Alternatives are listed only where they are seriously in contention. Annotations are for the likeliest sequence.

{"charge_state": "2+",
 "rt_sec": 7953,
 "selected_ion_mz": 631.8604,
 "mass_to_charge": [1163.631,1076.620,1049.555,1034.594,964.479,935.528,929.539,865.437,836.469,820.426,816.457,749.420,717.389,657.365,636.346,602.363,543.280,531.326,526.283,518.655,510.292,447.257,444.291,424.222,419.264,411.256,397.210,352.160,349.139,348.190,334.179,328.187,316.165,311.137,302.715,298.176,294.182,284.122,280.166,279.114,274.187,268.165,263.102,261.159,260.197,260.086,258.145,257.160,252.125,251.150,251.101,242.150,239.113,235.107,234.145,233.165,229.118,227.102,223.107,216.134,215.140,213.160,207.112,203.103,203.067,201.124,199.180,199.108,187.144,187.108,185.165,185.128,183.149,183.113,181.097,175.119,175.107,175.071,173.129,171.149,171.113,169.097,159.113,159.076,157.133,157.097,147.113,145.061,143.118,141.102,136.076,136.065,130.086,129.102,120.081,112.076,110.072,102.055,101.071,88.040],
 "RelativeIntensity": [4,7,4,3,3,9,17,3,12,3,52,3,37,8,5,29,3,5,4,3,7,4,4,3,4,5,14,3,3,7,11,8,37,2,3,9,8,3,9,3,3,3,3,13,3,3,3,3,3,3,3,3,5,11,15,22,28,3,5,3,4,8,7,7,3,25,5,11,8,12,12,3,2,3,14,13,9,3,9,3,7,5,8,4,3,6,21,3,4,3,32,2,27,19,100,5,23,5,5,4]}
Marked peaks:
imm D: 88.040
imm F: 120.081
a2: 159.113
b2-H2O: 169.097
y1: 175.119
b2: 187.108
y2-NH3: 257.160
int. SGI: 258.145
y2: 274.187
b3-H2O: 316.165
int. IVD: 328.187
b3: 334.179
int. SFI: 348.190
a4: 419.264
y4: 444.291
b4: 447.257
y5: 531.326
y6: 602.363
y7: 717.389
y8: 816.457
y9: 929.539
y10: 1076.620
y11: 1163.631
Candidates, best first: {"VSFIVDASGIVR": "99%"}
Modifications: none
Elemental formula: C57H95N15O17
Theoretical neutral mass: 1261.7030 Da
Share of listed intensity explained: 40%
Backbone bonds with an ion: 10 of 11
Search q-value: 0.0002
Organism: Caenorhabditis elegans
Neutral mass: 1261.706 Da
Residues whose order the peaks leave open: G9-I10

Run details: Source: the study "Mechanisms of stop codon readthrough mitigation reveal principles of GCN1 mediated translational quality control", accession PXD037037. Species listed for the study: Caenorhabditis elegans and Homo sapiens. Proteolytic enzyme: trypsin. Instrument and fragmentation method: Q Exactive HF, HCD.